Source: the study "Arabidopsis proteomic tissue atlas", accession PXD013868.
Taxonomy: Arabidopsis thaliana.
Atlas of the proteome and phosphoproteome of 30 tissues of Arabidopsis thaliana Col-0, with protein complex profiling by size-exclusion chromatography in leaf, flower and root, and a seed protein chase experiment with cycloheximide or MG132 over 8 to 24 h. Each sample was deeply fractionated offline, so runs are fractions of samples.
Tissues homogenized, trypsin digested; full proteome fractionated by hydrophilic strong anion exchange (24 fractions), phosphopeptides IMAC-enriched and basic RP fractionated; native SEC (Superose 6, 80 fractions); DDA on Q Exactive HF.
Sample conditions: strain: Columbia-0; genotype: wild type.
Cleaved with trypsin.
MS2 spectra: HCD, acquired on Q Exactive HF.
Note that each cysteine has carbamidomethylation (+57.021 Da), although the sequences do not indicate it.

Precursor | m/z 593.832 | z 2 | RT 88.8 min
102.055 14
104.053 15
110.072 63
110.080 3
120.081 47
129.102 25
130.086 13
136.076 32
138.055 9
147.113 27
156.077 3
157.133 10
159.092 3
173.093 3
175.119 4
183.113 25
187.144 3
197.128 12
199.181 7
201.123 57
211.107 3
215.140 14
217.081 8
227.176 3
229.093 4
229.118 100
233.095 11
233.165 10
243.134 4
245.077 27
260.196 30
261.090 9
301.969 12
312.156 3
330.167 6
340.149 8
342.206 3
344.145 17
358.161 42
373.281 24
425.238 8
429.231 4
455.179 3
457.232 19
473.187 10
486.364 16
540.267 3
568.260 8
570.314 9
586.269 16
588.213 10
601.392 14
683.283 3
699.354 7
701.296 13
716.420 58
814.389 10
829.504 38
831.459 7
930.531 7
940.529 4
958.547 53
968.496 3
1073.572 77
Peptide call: IDEIDDIILK [confident]
Share of listed intensity explained: 69% | Backbone bonds with an ion: 9 of 9 | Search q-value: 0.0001 | Measured neutral mass: 1185.649 Da | Order not shown by the fragments: none
Fragment matches:
- immonium E, 102.06
- y1-H2O, 129.10
- y1-NH3, 130.09
- y1, 147.11
- int(II-CO), 199.18
- a2, 201.12
- b2-H2O, 211.11
- int(EI-CO), 215.14
- int(DE-CO), 217.08
- int(II), 227.18
- b2, 229.12
- int(EI), 243.13
- int(DE), 245.08
- y2, 260.20
- a3, 330.17
- b3-H2O, 340.15
- int(IDD), 344.15
- b3, 358.16
- y3, 373.28
- int(IDDI), 457.23
- int(DEID), 473.19
- y4, 486.36
- b5-H2O, 568.26
- b5, 586.27
- y5, 601.39
- b6-H2O, 683.28
- b6, 701.30
- y6, 716.42
- b7, 814.39
- y7, 829.50
- y8-H2O, 940.53
- y8, 958.55
- y9, 1073.57